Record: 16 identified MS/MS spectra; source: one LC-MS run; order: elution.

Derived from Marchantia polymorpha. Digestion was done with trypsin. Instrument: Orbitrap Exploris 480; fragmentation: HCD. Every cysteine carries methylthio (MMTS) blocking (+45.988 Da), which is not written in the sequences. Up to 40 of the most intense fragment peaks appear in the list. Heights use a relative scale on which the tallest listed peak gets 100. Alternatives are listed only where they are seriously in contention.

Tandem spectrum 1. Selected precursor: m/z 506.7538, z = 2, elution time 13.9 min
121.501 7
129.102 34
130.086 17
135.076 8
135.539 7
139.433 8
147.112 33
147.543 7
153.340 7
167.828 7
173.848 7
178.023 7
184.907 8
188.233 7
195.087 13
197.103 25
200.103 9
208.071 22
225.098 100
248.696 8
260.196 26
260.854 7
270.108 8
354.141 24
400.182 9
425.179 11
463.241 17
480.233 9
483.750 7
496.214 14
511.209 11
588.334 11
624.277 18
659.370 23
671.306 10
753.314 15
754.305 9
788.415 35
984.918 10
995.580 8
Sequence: SHEAAQELK
Confidence in the match: 0.99
Labelled peaks: 129.102: y1-H2O; 130.086: y1-NH3; 147.112: y1; 197.103: a2; 200.103: int. AQ; 225.098: b2; 260.196: y2; 354.141: b3; 400.182: int. EAAQ; 425.179: b4; 463.241: y8 2+; 496.214: b5; 588.334: y5; 624.277: b6; 659.370: y6; 753.314: b7; 788.415: y7

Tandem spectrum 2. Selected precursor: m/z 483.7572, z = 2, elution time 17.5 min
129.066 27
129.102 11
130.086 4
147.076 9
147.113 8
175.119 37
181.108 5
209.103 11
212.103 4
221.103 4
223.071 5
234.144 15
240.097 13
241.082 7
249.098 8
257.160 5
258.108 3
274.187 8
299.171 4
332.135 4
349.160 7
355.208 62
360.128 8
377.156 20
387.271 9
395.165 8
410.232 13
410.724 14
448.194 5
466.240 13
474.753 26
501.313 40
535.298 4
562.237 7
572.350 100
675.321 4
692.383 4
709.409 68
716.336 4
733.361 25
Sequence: EQHANLVR
Confidence in the match: 0.99
Labelled peaks: 175.119: y1; 181.108: int. HA-CO; 209.103: int. HA; 240.097: b2-H2O; 241.082: b2-NH3; 257.160: y2-NH3; 258.108: b2; 274.187: y2; 299.171: int. ANL; 355.208: y6 2+; 377.156: b3-H2O; 387.271: y3; 395.165: b3; 410.724: y7-NH3 2+; 448.194: b4-H2O; 474.753: precursor-H2O 2+; 501.313: y4; 562.237: b5-H2O; 572.350: y5; 675.321: b6-H2O; 692.383: y6-NH3; 709.409: y6

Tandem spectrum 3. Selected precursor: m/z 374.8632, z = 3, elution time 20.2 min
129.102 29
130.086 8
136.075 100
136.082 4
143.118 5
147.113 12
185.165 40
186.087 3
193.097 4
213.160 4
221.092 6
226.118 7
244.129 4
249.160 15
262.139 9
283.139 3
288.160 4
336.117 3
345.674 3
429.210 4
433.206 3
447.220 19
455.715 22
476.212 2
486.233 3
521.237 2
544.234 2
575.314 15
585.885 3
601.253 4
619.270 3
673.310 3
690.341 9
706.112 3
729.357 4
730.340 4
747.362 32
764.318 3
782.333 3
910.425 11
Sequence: VLYGDKGQDK
Confidence in the match: 0.99
Labelled peaks: 129.102: y1-H2O; 130.086: y1-NH3; 136.075: Imm-Y; 147.113: y1; 185.165: a2; 186.087: int. GQ; 193.097: int. YG-CO; 213.160: b2; 221.092: int. YG; 244.129: y2-H2O; 262.139: y2; 288.160: y5 2+; 336.117: int. YGD; 345.674: y6 2+; 429.210: y4-H2O; 447.220: y4; 455.715: y8 2+; 575.314: y5; 673.310: y6-NH3; 690.341: y6; 729.357: y7-H2O; 730.340: y7-NH3; 747.362: y7; 910.425: y8

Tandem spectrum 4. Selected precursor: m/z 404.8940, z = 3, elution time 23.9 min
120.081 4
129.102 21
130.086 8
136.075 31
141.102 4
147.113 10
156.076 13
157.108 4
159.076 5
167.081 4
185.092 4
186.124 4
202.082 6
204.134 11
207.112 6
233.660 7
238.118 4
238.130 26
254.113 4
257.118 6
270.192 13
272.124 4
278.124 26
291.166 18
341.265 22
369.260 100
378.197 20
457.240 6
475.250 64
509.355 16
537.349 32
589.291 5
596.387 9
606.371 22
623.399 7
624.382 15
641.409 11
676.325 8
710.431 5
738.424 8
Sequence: RLVPASNPSSGK
Confidence in the match: 0.99
Labelled peaks: 129.102: y1-H2O; 130.086: y1-NH3; 147.113: y1; 159.076: int. AS; 167.081: int. PS-H2O; 185.092: int. PS; 186.124: y2-H2O; 202.082: int. SN; 204.134: y2; 233.660: b4 2+; 238.130: y5 2+; 254.113: int. PSS-H2O; 270.192: b2; 272.124: int. PSS; 291.166: y3; 341.265: a3; 369.260: b3; 378.197: y4; 457.240: y5-H2O; 475.250: y5; 509.355: a5; 537.349: b5; 589.291: y6; 596.387: a6; 606.371: b6-H2O; 624.382: b6; 676.325: y7; 710.431: a7; 738.424: b7

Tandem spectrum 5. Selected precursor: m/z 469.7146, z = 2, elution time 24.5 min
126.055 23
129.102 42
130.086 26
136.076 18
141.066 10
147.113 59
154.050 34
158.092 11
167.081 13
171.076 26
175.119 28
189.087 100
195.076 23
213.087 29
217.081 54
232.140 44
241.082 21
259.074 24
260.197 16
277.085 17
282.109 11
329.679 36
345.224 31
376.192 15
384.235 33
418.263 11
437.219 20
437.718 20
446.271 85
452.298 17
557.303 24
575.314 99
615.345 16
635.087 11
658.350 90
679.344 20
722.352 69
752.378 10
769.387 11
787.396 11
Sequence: SEM(+15.99)ETLGR
Confidence in the match: 0.99
Labelled peaks: 158.092: y1-NH3; 175.119: y1; 189.087: a2; 217.081: b2; 232.140: y2; 259.074: int. EM(+15.99)-H2O; 277.085: int. EM(+15.99); 345.224: y3; 437.718: precursor-CH4SO 2+; 446.271: y4; 557.303: y5-H2O; 575.314: y5; 658.350: y6-CH4SO; 722.352: y6; 787.396: y7-CH4SO

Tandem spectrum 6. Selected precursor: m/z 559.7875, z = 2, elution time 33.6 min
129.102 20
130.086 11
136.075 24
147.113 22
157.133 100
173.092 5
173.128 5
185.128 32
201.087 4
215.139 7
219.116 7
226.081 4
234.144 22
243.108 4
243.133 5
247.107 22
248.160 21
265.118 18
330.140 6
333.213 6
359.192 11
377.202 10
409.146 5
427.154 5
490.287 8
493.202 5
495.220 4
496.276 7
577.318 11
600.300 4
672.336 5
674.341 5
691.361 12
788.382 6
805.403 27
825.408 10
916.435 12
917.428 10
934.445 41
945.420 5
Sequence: ALENNSLETK
Confidence in the match: 0.99
Labelled peaks: 129.102: y1-H2O; 130.086: y1-NH3; 147.113: y1; 157.133: a2; 185.128: b2; 215.139: int. LE-CO; 243.133: int. LE; 248.160: y2; 359.192: y3-H2O; 377.202: y3; 490.287: y4; 577.318: y5; 691.361: y6; 788.382: y7-NH3; 805.403: y7; 916.435: y8-H2O; 917.428: y8-NH3; 934.445: y8

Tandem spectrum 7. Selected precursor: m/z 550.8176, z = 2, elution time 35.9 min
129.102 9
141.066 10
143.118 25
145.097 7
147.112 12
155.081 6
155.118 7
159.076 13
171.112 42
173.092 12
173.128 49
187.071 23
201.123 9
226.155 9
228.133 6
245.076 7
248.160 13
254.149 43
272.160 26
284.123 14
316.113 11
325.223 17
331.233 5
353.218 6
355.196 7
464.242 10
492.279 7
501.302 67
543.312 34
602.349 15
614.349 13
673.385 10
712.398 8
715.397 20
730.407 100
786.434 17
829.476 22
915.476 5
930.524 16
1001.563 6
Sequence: VATVGATPGVTK
Confidence in the match: 0.99
Labelled peaks: 129.102: y1-H2O; 143.118: a2; 145.097: int. AT-CO; 147.112: y1; 155.081: int. PG; 171.112: b2; 173.092: int. AT; 173.128: int. TV-CO; 201.123: int. TV; 228.133: int. VGA; 248.160: y2; 254.149: b3-H2O; 272.160: b3; 353.218: b4-H2O; 355.196: int. TPGV; 492.279: y11-H2O 2+; 501.302: y5; 602.349: y6; 673.385: y7; 712.398: y8-H2O; 730.407: y8; 829.476: y9; 930.524: y10; 1001.563: y11
Likely interfering peptide: ADEATAPDAIK (2+, m/z 551.27): 187.071: b2; 316.113: b3; 331.233: y3; 543.312: y5; 614.349: y6; 715.397: y7; 786.434: y8; 915.476: y9

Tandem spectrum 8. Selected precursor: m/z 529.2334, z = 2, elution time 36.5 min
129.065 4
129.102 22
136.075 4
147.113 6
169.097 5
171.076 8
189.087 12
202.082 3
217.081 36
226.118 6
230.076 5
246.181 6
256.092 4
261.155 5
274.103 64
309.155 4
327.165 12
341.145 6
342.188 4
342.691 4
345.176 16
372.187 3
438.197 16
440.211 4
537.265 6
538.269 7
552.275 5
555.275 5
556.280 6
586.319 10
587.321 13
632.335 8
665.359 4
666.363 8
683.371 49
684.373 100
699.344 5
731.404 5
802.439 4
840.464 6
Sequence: NDEFYQNK
Confidence in the match: 0.90
Labelled peaks: 129.102: y1-H2O; 136.075: Imm-Y; 147.113: y1; 202.082: a2; 230.076: b2; 261.155: y2; 372.187: y3-NH3; 552.275: y4; 699.344: y5

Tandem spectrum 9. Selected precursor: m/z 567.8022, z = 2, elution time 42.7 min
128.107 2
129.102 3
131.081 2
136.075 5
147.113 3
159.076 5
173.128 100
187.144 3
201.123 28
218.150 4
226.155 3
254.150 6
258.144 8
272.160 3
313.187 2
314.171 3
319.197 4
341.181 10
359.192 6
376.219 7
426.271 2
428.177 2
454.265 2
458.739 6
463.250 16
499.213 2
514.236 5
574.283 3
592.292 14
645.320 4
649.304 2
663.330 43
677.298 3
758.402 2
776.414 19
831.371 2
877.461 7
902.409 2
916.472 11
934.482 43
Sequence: SLGTIAESGTAK
Confidence in the match: 0.99
Labelled peaks: 129.102: y1-H2O; 131.081: int. GT-CO; 147.113: y1; 159.076: int. GT; 173.128: a2; 201.123: b2; 218.150: y2; 254.150: int. LGT-H2O; 258.144: b3; 272.160: int. LGT; 314.171: int. IAE; 319.197: y3; 341.181: b4-H2O; 359.192: b4; 376.219: y4; 454.265: b5-H2O; 458.739: y10-H2O 2+; 463.250: y5; 574.283: y6-H2O; 592.292: y6; 645.320: y7-H2O; 663.330: y7; 758.402: y8-H2O; 776.414: y8; 877.461: y9; 916.472: y10-H2O; 934.482: y10

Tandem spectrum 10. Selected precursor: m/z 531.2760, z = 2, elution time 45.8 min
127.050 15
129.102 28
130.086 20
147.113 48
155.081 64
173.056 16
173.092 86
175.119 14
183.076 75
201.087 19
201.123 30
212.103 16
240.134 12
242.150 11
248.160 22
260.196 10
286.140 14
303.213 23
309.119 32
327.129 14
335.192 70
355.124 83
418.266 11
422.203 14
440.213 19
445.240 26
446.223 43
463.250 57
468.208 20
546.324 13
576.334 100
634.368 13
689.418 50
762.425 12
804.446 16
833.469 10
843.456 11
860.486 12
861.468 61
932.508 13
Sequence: EAGDLLQSTK
Confidence in the match: 0.99
Labelled peaks: 129.102: y1-H2O; 130.086: y1-NH3; 147.113: y1; 173.056: int. GD; 173.092: a2; 183.076: b2-H2O; 201.087: b2; 242.150: int. LQ; 248.160: y2; 286.140: int. GDL; 335.192: y3; 355.124: b4-H2O; 445.240: y4-H2O; 446.223: y4-NH3; 463.250: y4; 468.208: b5-H2O; 576.334: y5; 689.418: y6; 804.446: y7; 843.456: y8-H2O; 861.468: y8; 932.508: y9

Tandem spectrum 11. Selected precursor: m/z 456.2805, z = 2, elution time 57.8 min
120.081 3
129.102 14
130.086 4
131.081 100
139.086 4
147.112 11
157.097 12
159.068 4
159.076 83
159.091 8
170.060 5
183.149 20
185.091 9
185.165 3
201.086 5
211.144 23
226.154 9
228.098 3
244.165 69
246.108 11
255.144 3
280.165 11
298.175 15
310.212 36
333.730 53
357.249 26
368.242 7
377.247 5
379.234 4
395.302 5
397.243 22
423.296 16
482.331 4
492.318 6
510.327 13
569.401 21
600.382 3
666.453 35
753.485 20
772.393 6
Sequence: SASPLVLPK
Confidence in the match: 0.99
Labelled peaks: 129.102: y1-H2O; 130.086: y1-NH3; 131.081: a2; 147.112: y1; 157.097: int. SP-CO; 159.076: b2; 183.149: int. PL-CO; 185.091: int. SP; 211.144: int. PL; 226.154: y2-H2O; 228.098: b3-H2O; 244.165: y2; 246.108: b3; 280.165: int. SPL-H2O; 298.175: int. SPL; 310.212: int. PLV; 333.730: y6 2+; 357.249: y3; 368.242: y7-H2O 2+; 377.247: y7 2+; 397.243: int. SPLV; 423.296: int. PLVL; 569.401: y5; 666.453: y6; 753.485: y7

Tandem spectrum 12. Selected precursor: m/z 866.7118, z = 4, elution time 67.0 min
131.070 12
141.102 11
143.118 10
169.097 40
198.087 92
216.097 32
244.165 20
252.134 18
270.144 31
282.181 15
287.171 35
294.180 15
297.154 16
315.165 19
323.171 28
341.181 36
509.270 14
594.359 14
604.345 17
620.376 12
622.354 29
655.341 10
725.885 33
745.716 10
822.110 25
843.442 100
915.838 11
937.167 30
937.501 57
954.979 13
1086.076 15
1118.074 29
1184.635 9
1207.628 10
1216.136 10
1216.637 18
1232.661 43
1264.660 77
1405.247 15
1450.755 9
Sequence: GSAVPATAPALPPVPTKPM(+15.99)VDSRPPAPTAAPSSSPK
Confidence in the match: 0.90
Labelled peaks: 141.102: int. PA-CO; 169.097: int. PA; 198.087: b3-H2O; 216.097: b3; 244.165: y2; 252.134: int. PAT-H2O; 270.144: int. PAT; 282.181: int. PAL; 287.171: a4; 294.180: int. PPV; 297.154: b4-H2O; 315.165: b4; 341.181: int. PATA; 509.270: int. PATAPA; 620.376: int. PPVPTK; 655.341: b8; 725.885: y15 2+; 745.716: y22 3+; 843.442: y25 3+; 937.167: y28 3+; 937.501: y28 3+ isotope; 954.979: y19 2+; 1086.076: y22-CH4SO 2+; 1118.074: y22 2+; 1207.628: y13; 1216.136: y24 2+; 1216.637: y24 2+ isotope; 1232.661: y25-CH4SO 2+; 1264.660: y25 2+; 1405.247: y28 2+; 1450.755: y15

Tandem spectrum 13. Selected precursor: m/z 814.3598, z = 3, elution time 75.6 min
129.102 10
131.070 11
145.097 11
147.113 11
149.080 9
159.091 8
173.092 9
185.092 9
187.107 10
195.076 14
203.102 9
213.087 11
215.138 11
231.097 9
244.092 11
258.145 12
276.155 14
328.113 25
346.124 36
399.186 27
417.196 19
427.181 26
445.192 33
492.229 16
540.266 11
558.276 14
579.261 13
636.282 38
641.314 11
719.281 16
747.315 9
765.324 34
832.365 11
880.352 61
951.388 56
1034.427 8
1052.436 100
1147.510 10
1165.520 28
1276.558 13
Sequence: ETDVITSTADNELTADEGSSEEK
Confidence in the match: 0.99
Labelled peaks: 129.102: y1-H2O; 145.097: int. TA-CO; 147.113: y1; 173.092: int. TA; 203.102: y3 2+; 213.087: b2-H2O; 215.138: int. IT; 231.097: b2; 244.092: int. NE; 258.145: y2-H2O; 276.155: y2; 328.113: b3-H2O; 346.124: b3; 417.196: a4; 427.181: b4-H2O; 445.192: b4; 492.229: y4; 540.266: b5-H2O; 558.276: b5; 579.261: y5; 636.282: y6; 641.314: b6-H2O; 747.315: y7-H2O; 765.324: y7; 880.352: y8; 951.388: y9; 1034.427: y10-H2O; 1052.436: y10; 1147.510: b11; 1165.520: y11; 1276.558: b12

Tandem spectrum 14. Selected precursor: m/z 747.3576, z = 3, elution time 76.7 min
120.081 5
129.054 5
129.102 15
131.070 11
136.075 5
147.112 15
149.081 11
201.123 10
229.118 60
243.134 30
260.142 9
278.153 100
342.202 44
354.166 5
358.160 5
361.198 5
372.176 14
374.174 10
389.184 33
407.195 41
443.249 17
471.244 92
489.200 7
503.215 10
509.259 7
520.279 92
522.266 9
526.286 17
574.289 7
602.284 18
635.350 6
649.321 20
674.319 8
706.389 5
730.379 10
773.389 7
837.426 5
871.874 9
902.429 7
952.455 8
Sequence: RGSASSQVEGESLDMALSPYR
Confidence in the match: 0.90
Labelled peaks: 136.075: Imm-Y; 522.266: y4; 635.350: y5; 674.319: b7; 706.389: y6; 773.389: b8; 837.426: y7; 902.429: b9; 952.455: y8

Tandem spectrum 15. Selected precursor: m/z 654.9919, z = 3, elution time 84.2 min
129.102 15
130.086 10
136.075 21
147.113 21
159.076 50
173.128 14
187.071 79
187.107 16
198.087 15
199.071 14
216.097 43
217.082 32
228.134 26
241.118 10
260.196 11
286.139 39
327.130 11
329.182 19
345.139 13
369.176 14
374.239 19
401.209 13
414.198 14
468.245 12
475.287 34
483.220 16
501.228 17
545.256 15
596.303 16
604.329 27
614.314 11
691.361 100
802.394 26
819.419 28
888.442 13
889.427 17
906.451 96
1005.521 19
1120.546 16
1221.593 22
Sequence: DAVQSLQTDVSQSETNLK
Confidence in the match: 0.99
Labelled peaks: 129.102: y1-H2O; 130.086: y1-NH3; 147.113: y1; 159.076: a2; 187.071: b2; 187.107: int. VS; 198.087: int. QS-H2O; 199.071: int. TD-H2O; 216.097: int. QS; 217.082: int. TD; 228.134: int. VQ; 260.196: y2; 286.139: b3; 327.130: int. QTD-H2O; 329.182: int. QSL; 345.139: int. QTD; 374.239: y3; 401.209: y7-H2O 2+; 414.198: b4; 475.287: y4; 483.220: b5-H2O; 501.228: b5; 596.303: b6-H2O; 604.329: y5; 614.314: b6; 691.361: y6; 802.394: y7-NH3; 819.419: y7; 888.442: y8-H2O; 889.427: y8-NH3; 906.451: y8; 1005.521: y9; 1120.546: y10; 1221.593: y11

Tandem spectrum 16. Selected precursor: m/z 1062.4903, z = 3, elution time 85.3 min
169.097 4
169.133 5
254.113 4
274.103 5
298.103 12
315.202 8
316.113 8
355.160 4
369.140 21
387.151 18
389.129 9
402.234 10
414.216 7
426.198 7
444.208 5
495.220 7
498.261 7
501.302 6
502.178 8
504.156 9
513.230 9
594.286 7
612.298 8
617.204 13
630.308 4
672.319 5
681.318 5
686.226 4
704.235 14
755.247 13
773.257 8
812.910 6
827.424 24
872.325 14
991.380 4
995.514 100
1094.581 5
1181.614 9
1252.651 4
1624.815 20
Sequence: (+42.01)-ADSADDSSVTTSADPVPSSTASVPAPNDVSPAK
Confidence in the match: 0.90
Labelled peaks: 169.097: int. PA; 274.103: int. DSA; 298.103: b3-H2O; 315.202: y3; 316.113: b3; 369.140: b4-H2O; 387.151: b4; 389.129: int. DSAD; 402.234: y4; 414.216: y8 2+; 426.198: int. PNDV; 444.208: int. PSSTA; 495.220: int. PAPND; 498.261: y10 2+; 501.302: y5; 502.178: b5; 513.230: int. PNDVS; 594.286: int. PAPNDV; 617.204: b6; 686.226: b7-H2O; 704.235: b7; 773.257: b8-H2O; 812.910: y17 2+; 827.424: y8; 872.325: b9-H2O; 991.380: b10; 995.514: y10; 1094.581: y11; 1181.614: y12; 1252.651: y13; 1624.815: y17